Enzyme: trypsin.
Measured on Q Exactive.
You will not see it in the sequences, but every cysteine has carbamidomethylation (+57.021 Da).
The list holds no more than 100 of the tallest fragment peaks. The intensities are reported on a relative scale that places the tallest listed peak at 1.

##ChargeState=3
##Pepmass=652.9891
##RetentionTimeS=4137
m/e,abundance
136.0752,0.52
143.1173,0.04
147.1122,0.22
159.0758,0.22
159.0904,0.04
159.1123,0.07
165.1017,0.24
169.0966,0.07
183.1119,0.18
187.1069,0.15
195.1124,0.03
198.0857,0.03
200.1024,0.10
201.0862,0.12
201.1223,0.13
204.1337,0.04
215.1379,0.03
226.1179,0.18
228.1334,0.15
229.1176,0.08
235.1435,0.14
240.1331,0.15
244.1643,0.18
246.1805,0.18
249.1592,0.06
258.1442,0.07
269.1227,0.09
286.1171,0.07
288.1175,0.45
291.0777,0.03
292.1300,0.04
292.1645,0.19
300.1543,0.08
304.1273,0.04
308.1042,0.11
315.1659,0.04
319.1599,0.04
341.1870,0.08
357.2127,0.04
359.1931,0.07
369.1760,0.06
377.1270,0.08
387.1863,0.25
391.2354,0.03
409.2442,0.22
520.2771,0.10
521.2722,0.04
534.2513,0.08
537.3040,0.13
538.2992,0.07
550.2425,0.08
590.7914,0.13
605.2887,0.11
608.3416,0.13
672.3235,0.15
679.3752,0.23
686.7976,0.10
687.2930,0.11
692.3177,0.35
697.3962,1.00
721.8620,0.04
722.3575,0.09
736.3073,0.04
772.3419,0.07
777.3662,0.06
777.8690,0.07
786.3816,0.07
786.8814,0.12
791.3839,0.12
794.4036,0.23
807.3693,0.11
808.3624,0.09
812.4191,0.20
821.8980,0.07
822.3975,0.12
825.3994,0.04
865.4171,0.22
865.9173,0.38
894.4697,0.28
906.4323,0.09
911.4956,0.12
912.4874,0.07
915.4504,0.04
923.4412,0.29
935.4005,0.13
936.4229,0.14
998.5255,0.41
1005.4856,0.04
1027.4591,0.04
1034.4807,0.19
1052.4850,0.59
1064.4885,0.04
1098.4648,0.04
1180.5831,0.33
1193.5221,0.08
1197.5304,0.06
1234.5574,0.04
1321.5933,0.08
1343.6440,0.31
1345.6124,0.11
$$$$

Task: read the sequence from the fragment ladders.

Given a precursor m/z of 652.9891 and a charge of 3+, the neutral mass equals 1955.945 Da.

y-ion ladder, read starting at the C-terminus, from H2O plus a proton (19.018):
y1 147.1122: +128.0944 = K
y2 246.1805: +99.0683 = V
y3 409.2442: +163.0637 = Y
y4 537.3040: +128.0598 = Q
y5 608.3416: +71.0376 = A
y6 679.3752: +71.0336 = A
y7 794.4036: +115.0284 = D
y8 923.4412: +129.0376 = E
y9 1052.4850: +129.0438 = E
y10 1180.5831: +128.0981 = K
y11 1343.6440: +163.0609 = Y
The last y ion falls 613.31 short of MH+, which corresponds to a gap, not read here

We read the b series from the N-terminus, starting from a proton (1.007):
b? 228.1334: +227.1261 = a mass that would fit A + R, or L/I + N, or Q + V
b? 315.1659: +87.0325 = S
b? 777.3662: +462.2003 = a gap, not read here

Given the precursor mass, the b ion at 315.1659 and the y ion at 1343.6440 break bonds that are 299.15 apart: a mass that would fit L/I + W

Together the steps give [gap 227.1261]S[gap 299.15]YKEEDAAQYVK, with each open stretch written as its mass.

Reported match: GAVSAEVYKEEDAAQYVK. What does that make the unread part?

227.1261: GAV, 227.127 by calculation
299.15: AEV, 299.148 by calculation
The whole peptide comes to 1955.948 Da, against 1955.945 measured.

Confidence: 0.99
What each peak is: 136.08 = Y immonium; 147.11 = y1; 228.13 = b3; 240.13 = AVS-H2O internal; 246.18 = y2; 258.14 = AVS internal; 288.12 = SAE internal; 300.15 = AEV internal; 315.17 = b4; 369.18 = KEE-H2O internal; 387.19 = KEE internal; 391.24 = y3-H2O; 409.24 = y3; 520.28 = y4-NH3; 537.30 = y4; 590.79 = y10++; 608.34 = y5; 672.32 = y11++; 679.38 = y6; 721.86 = y12++; 777.37 = b8; 777.87 = y13-NH3++; 786.38 = y13++; 786.88 = y13++ isotope; 794.40 = y7; 821.90 = y14++; 822.40 = y14++ isotope; 865.42 = y15++; 865.92 = y15++ isotope; 923.44 = y8; 1034.48 = y9-H2O; 1052.49 = y9; 1180.58 = y10; 1343.64 = y11